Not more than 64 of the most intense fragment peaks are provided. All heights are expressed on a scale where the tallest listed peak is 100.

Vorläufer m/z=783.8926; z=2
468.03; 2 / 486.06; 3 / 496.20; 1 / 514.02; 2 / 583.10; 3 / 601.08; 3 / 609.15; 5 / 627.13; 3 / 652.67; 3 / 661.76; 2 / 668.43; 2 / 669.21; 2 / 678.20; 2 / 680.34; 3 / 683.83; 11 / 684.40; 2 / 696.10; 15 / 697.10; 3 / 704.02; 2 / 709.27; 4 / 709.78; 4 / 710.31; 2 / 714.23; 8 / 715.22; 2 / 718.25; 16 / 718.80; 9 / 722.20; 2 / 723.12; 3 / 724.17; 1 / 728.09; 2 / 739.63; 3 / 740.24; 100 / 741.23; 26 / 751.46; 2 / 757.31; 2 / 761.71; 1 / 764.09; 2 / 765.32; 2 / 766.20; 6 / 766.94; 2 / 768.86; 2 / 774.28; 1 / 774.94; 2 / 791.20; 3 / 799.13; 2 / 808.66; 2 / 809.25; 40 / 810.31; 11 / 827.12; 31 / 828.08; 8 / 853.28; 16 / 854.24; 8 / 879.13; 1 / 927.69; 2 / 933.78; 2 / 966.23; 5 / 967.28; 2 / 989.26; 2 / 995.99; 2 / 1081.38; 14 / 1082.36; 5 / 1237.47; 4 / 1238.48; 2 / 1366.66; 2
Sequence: TVEGVDIIPEHNML 0.99
Calculated monoisotopic mass: 1565.7759 Da
Precursor error: -3.4 ppm
Bond coverage: 7 of 13
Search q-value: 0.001
Measured neutral mass: 1565.771 Da
Residues the ladder does not order: T1-V2, G4-V5, P9-M13
Ion assignments: 740.24: y6 | 853.28: y7 | 1081.38: y9 | 1237.47: y11 | 1366.66: y12 | 683.83: y12^2 | 486.06: b5 | 601.08: b6 | 714.23: b7 | 827.12: b8 | 718.25: b13^2 | 722.20: y6-H2O | 723.12: y6-NH3 | 468.03: b5-H2O | 583.10: b6-H2O | 696.10: b7-H2O | 809.25: b8-H2O | 774.94: prec-H2O^2 | 697.10: b7-H2O M+1 | 715.22: b7 M+1 | 724.17: y6-NH3 M+1 | 741.23: y6 M+1 | 810.31: b8-H2O M+1 | 828.08: b8 M+1 | 854.24: y7 M+1 | 1082.36: y9 M+1 | 1238.48: y11 M+1

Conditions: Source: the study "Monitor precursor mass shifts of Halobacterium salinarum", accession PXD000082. Organisms in this study: Halobacterium salinarum and Homo sapiens. enzyme=trypsin. Fragment spectra were generated by CID and measured on LTQ Orbitrap. Fragment m/z values are accurate only to about 0.5.